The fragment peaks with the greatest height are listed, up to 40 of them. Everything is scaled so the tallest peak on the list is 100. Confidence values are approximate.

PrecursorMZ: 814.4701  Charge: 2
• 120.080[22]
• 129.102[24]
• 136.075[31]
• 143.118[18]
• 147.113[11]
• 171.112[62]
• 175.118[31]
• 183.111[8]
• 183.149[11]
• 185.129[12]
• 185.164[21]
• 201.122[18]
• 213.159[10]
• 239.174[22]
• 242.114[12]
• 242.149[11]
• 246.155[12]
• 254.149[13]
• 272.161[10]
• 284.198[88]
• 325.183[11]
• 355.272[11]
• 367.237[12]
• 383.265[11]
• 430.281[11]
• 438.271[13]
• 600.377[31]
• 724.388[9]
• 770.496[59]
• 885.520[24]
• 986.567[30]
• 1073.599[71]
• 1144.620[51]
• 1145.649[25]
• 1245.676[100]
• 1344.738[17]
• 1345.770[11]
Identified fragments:
ion	m/z
a2	143.118
b2	171.112
y1	175.118
int VT-H2O	183.111
int AL	185.129
int LV-CO	185.164
int VT	201.122
int LV	213.159
int GLA	242.149
y2	246.155
int VTA-H2O	254.149
int VTA	272.161
b3	284.198
a4	355.272
b4	383.265
y4	430.281
y6	600.377
y8	770.496
y9	885.520
y10	986.567
y11	1073.599
y12	1144.620
y13	1245.676
y14	1344.738
ID: VALVTASTDGIGLAIAR
Est. probability: 99%
Alternatives: nothing close
Mods: none
Calculated monoisotopic mass: 1626.9305 Da
Mass error: -3.0 ppm
Share of listed intensity explained: 77%
Cleavages seen: 12 of 16
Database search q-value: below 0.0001
From protein: Dehydrogenase/reductase SDR family member 4 (Dhrs4, Q8VID1)
Taxon: Rattus norvegicus
Order taken from the database: V1-A2, G10-I11, G12-L13, A14-I15

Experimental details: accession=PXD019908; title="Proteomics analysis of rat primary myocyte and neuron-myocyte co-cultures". Sample species: Rattus norvegicus. Cell lysates run briefly into SDS-PAGE, in-gel reduction, alkylation and trypsin digestion; nanoLC on 50 cm C18 column with 2 h gradient, Q Exactive label-free DDA. The proteins underwent trypsin digestion. The instrument was Q Exactive.